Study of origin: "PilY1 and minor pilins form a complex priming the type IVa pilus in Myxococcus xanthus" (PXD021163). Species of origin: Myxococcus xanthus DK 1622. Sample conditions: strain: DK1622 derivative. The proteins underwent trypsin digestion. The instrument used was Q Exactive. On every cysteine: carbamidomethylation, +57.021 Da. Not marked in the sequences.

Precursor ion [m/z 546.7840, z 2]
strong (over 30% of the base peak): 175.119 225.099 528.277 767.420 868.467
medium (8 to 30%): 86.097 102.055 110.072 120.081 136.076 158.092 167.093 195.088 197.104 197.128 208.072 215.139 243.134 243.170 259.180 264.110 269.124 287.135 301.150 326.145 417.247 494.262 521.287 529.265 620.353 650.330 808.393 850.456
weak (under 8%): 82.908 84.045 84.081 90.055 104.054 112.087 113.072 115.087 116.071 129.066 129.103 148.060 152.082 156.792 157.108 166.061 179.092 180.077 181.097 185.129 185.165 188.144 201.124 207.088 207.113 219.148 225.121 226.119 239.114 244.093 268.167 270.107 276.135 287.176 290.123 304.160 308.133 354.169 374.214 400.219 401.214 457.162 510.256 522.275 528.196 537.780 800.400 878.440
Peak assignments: 175.119 is y_1, 374.214 is y_3, 521.287 is y_4, 620.353 is y_5, 767.420 is y_6, 868.467 is y_7, 225.099 is b_2, 326.145 is b_3, 157.108 is y_1-H2O, 158.092 is y_1-NH3, 850.456 is y_7-H2O, 494.262 is y_8-H2O++, 207.088 is b_2-H2O, 308.133 is b_3-H2O, 197.104 is a_2, 537.780 is precursor-H2O++, 239.114 is int. HT, 276.135 is int. FQ, 522.275 is int. FVFQ, 84.045 is imm(Q-NH3), 110.072 is imm(H), 112.087 is imm(R-NH3), 120.081 is imm(F)
Interpretation: SHTFVFQAR
Conf.: secure, 99%
Modifications: none
Monoisotopic mass: 1091.5512 Da
Intensity explained: 53%
Bond coverage: 6 of 8
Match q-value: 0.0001
Species: Myxococcus xanthus
Neutral mass: 1091.553 Da